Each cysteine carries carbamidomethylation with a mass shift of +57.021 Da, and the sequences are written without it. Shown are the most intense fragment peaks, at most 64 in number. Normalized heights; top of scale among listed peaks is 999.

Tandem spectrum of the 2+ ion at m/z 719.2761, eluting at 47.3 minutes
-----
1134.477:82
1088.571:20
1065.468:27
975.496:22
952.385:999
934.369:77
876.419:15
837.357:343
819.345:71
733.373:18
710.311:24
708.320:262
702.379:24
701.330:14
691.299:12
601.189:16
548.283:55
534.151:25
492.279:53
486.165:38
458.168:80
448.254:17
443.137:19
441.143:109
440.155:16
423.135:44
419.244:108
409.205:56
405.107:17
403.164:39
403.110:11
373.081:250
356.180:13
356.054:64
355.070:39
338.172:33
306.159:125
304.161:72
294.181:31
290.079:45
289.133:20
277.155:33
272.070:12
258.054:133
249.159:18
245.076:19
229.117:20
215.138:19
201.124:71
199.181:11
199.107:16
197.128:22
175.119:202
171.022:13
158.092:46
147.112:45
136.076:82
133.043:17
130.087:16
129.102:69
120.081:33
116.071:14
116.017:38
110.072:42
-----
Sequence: CN(-nh3)DIDECEIMR (75%) or none of these (25%)
Matched peaks:
y7	952.385
y6	837.357
y5	708.320
b3	373.081
y1	175.119
b2	258.054
y2	306.159
y3	419.244
a4	458.168
y7-H2O	934.369
int DI-CO	201.124
y6-H2O	819.345
b3-NH3	356.054
y4	548.283
y1-NH3	158.092
int EC	290.079
b3-H2O	355.070
int CEI	403.164
b4	486.165
y8	1065.468
int DECE	534.151
int DI	229.117
y2-NH3	289.133
int DE	245.076
a1	133.043
int DEC	405.107
b5	601.189
int EC-H2O	272.070

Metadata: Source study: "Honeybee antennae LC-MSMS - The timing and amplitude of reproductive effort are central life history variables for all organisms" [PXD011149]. Organism of origin: Apis mellifera. Proteolytic enzyme: trypsin. The peptides were measured on Q Exactive.